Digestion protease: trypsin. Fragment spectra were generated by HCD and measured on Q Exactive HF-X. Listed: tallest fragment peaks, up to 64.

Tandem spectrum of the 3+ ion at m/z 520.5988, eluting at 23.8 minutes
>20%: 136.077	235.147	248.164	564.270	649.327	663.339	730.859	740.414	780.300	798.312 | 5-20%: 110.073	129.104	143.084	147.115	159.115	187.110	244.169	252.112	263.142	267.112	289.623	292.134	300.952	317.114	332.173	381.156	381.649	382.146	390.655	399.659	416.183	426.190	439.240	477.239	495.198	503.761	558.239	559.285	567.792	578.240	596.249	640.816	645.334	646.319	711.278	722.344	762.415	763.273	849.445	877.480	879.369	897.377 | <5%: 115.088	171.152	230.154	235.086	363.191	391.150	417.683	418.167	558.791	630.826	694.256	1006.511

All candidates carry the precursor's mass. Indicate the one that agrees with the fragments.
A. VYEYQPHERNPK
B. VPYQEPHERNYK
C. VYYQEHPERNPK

C, peptide VYYQEHPERNPK. Tally of matched b and y ions: 7 for A, 2 for B and 11 for C.

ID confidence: 99%
Ions assigned: 110.073 = immonium H; 129.104 = y1-H2O; 136.077 = immonium Y; 147.115 = y1; 235.147 = a2; 244.169 = y2; 263.142 = b2; 439.240 = y7++; 503.761 = y8++; 558.239 = internal YQEH; 558.791 = y9-H2O++; 559.285 = y9-NH3++; 567.792 = y9++; 640.816 = y10-NH3++; 649.327 = y10++; 722.344 = y11-NH3++; 730.859 = y11++; 740.414 = y6; 877.480 = y7; 1006.511 = y8